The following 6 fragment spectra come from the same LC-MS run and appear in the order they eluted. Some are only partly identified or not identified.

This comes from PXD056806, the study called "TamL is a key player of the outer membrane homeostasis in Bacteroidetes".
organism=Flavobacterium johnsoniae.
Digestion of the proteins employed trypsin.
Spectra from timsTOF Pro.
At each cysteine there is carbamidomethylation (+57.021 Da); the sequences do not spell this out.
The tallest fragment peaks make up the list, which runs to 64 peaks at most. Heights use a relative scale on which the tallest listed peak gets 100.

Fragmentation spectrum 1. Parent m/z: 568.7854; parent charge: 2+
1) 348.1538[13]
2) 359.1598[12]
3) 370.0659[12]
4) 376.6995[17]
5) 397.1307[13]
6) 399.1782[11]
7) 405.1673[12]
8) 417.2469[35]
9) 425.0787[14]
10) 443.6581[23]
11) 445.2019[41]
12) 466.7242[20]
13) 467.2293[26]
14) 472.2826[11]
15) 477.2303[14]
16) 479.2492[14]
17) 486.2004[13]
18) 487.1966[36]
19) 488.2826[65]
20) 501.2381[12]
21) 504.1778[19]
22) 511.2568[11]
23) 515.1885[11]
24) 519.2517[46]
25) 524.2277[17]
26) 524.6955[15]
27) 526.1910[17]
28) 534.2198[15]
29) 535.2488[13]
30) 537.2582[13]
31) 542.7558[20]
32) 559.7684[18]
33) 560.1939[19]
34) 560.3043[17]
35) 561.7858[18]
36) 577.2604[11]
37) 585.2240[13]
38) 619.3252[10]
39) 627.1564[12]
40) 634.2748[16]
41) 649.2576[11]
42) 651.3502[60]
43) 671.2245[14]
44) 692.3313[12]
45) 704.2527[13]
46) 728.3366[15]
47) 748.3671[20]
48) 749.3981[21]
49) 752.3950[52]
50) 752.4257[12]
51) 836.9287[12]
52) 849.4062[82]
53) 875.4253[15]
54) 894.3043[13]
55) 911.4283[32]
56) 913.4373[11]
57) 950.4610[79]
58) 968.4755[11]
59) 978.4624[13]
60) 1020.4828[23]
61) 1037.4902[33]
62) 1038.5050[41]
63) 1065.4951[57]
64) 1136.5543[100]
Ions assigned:
417.2469,y3 +EIR
488.2826,y4 +A
651.3502,y5 +Y
752.3950,y6 +T
376.6995,y6++
849.4062,y7 +D(-h2o)
950.4610,y8 +T
1037.4902,y9 +S
519.2517,y9++
466.7242,y8-H2O++
1136.5543,precursor
Ranking:
1. VSTD(-h2o)TYAEIR, favoured, 80%
2. VST(-h2o)DTYAEIR, outside chance, 5%

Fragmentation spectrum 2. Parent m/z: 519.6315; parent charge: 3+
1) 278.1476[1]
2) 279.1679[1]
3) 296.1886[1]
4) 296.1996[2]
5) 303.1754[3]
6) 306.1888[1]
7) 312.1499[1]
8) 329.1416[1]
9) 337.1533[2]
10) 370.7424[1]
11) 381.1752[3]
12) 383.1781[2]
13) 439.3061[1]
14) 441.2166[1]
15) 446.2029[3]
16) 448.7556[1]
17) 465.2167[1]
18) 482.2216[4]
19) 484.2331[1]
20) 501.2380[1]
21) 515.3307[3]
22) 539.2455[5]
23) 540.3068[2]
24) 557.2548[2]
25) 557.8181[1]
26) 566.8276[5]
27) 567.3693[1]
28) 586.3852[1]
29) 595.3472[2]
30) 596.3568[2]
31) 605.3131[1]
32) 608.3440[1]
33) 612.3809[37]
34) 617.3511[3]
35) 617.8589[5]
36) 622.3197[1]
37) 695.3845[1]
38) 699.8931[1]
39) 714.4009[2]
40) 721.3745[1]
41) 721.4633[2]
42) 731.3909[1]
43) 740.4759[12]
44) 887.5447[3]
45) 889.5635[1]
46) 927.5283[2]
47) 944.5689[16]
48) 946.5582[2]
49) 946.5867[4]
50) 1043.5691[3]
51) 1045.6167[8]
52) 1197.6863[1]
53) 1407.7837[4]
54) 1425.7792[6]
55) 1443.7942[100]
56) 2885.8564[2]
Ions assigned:
303.1754,y2 +QR
515.3307,y4 +IV
612.3809,y5 +P
740.4759,y6 +K
370.7424,y6++
887.5447,y7 +F
944.5689,y8 +G
1045.6167,y9 +T
566.8276,y10++ +S
617.3511,y11++ +T
1443.7942,y13 +Q(-nh3)V
557.8181,y10-H2O++
608.3440,y11-H2O++
1425.7792,y13-H2O
296.1996,a3
Ranking:
1. IQ(-nh3)VTSTGFKPIVQR, favoured, 70%

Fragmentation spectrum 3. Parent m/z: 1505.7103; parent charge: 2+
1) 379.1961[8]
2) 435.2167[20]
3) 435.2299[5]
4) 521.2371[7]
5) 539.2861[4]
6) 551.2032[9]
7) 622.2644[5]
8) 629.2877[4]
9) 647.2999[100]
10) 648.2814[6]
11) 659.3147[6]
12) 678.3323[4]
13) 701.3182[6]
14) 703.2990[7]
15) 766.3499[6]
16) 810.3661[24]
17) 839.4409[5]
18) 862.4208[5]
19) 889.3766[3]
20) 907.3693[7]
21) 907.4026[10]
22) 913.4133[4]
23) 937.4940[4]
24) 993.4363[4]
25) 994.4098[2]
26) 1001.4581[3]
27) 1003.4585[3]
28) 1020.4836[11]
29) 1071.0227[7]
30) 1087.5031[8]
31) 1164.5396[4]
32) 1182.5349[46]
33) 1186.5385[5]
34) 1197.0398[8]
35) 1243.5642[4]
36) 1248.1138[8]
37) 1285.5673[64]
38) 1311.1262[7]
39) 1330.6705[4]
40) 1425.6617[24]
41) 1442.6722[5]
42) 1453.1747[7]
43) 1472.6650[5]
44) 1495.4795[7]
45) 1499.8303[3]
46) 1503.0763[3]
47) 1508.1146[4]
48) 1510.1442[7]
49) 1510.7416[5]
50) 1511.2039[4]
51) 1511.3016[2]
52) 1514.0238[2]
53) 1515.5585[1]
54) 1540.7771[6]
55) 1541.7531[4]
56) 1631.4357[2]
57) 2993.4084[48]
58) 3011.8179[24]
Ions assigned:
435.2167,y5
647.2999,y7 +PN(deam)
810.3661,y8 +Y
1285.5673,y12
521.2371,b5
1182.5349,b11
629.2877,y7-H2O
659.3147,b7-H2O
889.3766,b9-NH3
1001.4581,b10-H2O
1164.5396,b11-H2O
Ranking:
1. GTYAQVGNDIYPFISVPTNYYPN(deam)GSGSK, uncertain, 55%

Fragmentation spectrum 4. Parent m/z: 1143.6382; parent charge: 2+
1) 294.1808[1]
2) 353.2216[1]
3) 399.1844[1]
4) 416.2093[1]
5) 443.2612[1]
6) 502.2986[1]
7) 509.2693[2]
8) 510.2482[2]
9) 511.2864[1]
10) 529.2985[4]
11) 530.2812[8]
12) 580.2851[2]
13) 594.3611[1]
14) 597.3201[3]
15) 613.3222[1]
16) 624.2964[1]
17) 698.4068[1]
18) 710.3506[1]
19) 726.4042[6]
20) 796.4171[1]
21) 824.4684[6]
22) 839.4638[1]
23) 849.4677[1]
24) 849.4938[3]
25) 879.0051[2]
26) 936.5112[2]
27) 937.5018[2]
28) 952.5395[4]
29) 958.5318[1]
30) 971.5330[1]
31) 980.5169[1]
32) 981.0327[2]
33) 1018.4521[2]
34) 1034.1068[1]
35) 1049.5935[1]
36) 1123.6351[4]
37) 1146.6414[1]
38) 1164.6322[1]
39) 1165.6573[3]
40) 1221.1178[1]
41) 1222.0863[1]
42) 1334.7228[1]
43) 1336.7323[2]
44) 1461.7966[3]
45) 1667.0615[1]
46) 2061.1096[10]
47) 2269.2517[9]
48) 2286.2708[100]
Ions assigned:
294.1808,y2 +FK
509.2693,y4 +TN
849.4938,y7 +LLN
936.5112,y8 +S
1049.5935,y9 +I
1164.6322,y10 +N(deam)
1334.7228,y12 +GI
529.2985,b5
952.5395,b9
511.2864,b5-H2O
2286.2708,precursor
Ranking:
1. IITNSPVVQGIN(deam)ISLLNTNFK, uncertain, 45%
2. IITN(deam)SPVVQGINISLLNTNFK, outside chance, 25%

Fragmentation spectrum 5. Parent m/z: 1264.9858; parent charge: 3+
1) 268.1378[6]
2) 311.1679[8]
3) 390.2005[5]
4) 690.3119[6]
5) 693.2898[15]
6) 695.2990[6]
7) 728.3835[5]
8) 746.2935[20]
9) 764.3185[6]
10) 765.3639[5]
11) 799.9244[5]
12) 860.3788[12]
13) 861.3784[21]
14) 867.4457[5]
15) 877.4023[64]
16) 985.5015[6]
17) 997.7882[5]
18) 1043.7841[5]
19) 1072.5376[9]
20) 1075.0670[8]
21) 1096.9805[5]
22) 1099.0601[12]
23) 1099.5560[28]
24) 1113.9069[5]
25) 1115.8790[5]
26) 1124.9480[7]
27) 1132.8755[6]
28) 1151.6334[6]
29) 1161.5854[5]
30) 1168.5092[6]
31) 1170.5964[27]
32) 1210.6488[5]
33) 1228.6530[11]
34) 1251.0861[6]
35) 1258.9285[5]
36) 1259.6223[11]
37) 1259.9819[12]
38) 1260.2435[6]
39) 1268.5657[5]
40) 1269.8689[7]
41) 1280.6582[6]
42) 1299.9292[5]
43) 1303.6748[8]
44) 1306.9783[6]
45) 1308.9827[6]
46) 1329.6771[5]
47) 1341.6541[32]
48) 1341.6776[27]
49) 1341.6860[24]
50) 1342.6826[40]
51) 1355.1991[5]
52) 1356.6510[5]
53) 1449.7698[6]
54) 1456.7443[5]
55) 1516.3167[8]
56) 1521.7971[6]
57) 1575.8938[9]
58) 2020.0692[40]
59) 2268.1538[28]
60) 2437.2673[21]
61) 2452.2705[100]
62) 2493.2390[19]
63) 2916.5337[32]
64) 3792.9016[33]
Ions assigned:
390.2005,y4
1341.6776,y13
2020.0692,y20
2916.5337,y29
693.2898,b7
764.3185,b8 +A
877.4023,b9 +L
2268.1538,b23
2452.2705,b25 +AI
1449.7698,y29-H2O++
860.3788,b9-NH3
1170.5964,b12-H2O
1342.6826,y13 13C
Ranking:
1. NDSGTFAALPLTLTN(deam)GAQPVNLAAIPYTTYGGLVAGDK, uncertain, 40%
2. NDSGTFAALPLTLTNGAQ(deam)PVNLAAIPYTTYGGLVAGDK, outside chance, 15%

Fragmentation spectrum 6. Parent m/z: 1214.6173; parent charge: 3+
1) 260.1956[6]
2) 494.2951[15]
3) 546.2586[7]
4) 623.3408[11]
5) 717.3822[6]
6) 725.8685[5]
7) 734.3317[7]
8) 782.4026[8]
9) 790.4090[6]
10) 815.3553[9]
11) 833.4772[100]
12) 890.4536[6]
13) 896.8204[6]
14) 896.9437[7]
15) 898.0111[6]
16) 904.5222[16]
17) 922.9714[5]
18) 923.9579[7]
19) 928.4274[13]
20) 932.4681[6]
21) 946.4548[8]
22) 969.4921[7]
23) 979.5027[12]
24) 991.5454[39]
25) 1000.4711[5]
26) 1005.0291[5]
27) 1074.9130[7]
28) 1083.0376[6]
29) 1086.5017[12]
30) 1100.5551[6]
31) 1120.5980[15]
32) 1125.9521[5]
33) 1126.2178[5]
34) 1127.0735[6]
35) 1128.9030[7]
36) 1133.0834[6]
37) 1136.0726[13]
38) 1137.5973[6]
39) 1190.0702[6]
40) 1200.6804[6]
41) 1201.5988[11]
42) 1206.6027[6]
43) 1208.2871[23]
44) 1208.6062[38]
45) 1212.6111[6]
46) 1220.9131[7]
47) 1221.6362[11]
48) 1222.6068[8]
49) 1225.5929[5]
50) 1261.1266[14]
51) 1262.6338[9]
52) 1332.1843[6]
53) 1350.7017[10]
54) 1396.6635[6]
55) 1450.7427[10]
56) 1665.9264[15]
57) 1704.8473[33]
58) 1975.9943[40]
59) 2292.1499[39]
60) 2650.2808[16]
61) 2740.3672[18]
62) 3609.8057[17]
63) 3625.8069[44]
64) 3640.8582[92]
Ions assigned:
260.1956,y2 +IK
494.2951,y4 +FS
623.3408,y5 +E
833.4772,y7 +PI
904.5222,y8 +A
991.5454,y9 +S
1120.5980,y10 +E
1221.6362,y11 +T
1450.7427,y13 +TQ
725.8685,y13++
1100.5551,y30+++
1704.8473,b15
1975.9943,b18 +SAL
2292.1499,b21 +SQT
2650.2808,b24 +QTE
1127.0735,y21-NH3++
1208.2871,precursor-H2O+++
1208.6062,precursor-NH3+++
Ranking:
1. LEVPNADLENYIYAVSALSQTQTESAPIEFSIK picked at isotope +1, uncertain, 60%
2. LEVPNADLENYIYAVSALSQ(deam)TQTESAPIEFSIK, outside chance, 30%